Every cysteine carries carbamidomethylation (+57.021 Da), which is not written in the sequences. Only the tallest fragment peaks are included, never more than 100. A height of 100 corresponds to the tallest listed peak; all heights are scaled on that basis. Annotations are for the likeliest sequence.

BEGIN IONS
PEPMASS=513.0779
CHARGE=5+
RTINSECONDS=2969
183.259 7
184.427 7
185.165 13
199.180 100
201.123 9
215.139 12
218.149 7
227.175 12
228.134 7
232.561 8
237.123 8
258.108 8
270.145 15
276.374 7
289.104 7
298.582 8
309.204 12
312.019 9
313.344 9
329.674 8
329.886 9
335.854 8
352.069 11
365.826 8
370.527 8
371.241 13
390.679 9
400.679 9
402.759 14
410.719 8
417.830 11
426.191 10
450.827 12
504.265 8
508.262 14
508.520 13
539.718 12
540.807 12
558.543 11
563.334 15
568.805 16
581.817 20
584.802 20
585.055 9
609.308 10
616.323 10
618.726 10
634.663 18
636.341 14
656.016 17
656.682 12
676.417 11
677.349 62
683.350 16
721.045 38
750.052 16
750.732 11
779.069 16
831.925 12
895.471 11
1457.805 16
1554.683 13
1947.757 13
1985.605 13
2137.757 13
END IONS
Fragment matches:
563.33 → y4
676.42 → y5
402.76 → y6(2+)
581.82 → y10(2+)
831.93 → y14(2+)
683.35 → y17(3+)
721.05 → y18(3+)
750.05 → y19(3+)
779.07 → y20(3+)
227.18 → b2
371.24 → y3-CH4SO
199.18 → a2
Top hit: IISSIEQKEENKGGEDKLKM(ox)IR (0.90)
Mods: oxidation on M20
Molecular formula: C108H189N31O38S
Theoretical neutral mass: 2560.3531 Da
Share of listed intensity explained: 31%
Cleavages seen: 9 of 21
Observed mass: 2560.353 Da

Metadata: The biological material was derived from Homo sapiens. Recorded for this sample: strain: MDA-MB-231; material: conditioned medium (secretome); method: SILAC, Q Exactive. Proteolysis: trypsin. The fragmentation method was HCD.